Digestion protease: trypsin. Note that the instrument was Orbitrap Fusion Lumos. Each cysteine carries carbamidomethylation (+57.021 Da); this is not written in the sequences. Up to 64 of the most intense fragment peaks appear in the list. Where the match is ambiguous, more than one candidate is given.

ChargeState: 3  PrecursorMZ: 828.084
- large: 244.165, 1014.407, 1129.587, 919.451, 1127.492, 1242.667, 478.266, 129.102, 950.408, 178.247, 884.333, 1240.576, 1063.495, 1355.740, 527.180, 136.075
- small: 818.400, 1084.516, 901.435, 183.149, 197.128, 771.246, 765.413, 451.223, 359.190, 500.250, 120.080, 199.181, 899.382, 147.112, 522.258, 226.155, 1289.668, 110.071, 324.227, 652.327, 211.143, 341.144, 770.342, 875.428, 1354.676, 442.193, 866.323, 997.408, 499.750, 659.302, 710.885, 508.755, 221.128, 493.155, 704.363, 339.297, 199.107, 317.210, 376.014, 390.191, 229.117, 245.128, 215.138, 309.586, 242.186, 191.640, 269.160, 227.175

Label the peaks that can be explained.
y1 +K (147.112), y2 +P (244.165), y3 +D (359.190), y4 +Y (522.258), y6 +M(+15.99)T (770.342), y7 +E (899.382), y8 +D (1014.407), y9 +L (1127.492), y10 +I (1240.576), b4 (478.266), b6 +PE (704.363), b7 +N (818.400), b8 +T (919.451), b9²⁺ +P (508.755), b10 +I (1129.587), b11 +L (1242.667), y1-H2O (129.102), y2-H2O (226.155), y8-CH4SO (950.408), y9-CH4SO (1063.495), y11-CH4SO (1289.668), b8-H2O (901.435), b8-H2O²⁺ (451.223), b9-H2O²⁺ (499.750), int PI-CO (183.149), int TP (199.107), int IL-CO (199.181), int PI (211.143), int IL (227.175), int LD (229.117), int FP (245.128), int PIL (324.227), int PEN (341.144), int PENT (442.193), int DEM(+15.99)T (493.155), int M(+15.99)TYD (527.180), int PENTPI (652.327), immonium F (120.080), immonium Y (136.075)

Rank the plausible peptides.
{"KTTFPENTPILILDEM(+15.99)TYDPK": "secure"}